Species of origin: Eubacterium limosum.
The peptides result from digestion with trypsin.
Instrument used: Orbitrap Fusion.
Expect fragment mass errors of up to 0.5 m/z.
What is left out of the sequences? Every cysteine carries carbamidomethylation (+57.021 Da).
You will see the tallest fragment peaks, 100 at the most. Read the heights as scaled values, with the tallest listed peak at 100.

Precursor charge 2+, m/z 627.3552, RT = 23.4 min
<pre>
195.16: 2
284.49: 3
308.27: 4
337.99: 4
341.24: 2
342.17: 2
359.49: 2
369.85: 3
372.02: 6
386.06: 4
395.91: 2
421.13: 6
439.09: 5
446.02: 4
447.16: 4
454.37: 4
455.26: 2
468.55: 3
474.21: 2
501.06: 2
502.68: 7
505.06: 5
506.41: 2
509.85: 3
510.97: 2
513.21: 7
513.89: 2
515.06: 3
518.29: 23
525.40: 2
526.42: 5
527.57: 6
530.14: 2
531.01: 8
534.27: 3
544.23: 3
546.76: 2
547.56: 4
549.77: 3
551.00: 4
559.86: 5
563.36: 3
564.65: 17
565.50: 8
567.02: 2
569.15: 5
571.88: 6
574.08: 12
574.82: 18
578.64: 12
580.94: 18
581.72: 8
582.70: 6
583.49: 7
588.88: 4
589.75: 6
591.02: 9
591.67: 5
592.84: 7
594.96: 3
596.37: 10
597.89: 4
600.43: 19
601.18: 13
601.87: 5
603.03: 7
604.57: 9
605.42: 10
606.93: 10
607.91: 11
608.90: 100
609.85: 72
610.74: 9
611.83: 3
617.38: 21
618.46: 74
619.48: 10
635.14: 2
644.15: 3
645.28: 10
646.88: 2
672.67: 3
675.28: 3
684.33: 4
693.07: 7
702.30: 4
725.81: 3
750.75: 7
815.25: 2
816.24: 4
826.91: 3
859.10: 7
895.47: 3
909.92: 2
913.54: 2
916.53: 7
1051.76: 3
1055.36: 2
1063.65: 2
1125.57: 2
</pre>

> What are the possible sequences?
LSHTITFIHGK
Estimated confidence: almost certain, 99%

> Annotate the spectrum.
y(3) at 341.24, y(4) at 454.37, y(5) at 601.18, y(6) at 702.30, y(8) at 916.53, b(4) at 439.09, b(8) at 913.54, y(6)-H2O at 684.33, y(9)-H2O²⁺ at 518.29, b(4)-H2O at 421.13, b(5)-H2O at 534.27, b(8)-H2O at 895.47, parent-H2O²⁺ at 618.46

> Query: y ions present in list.
y3, y4, y5, y6 and y8.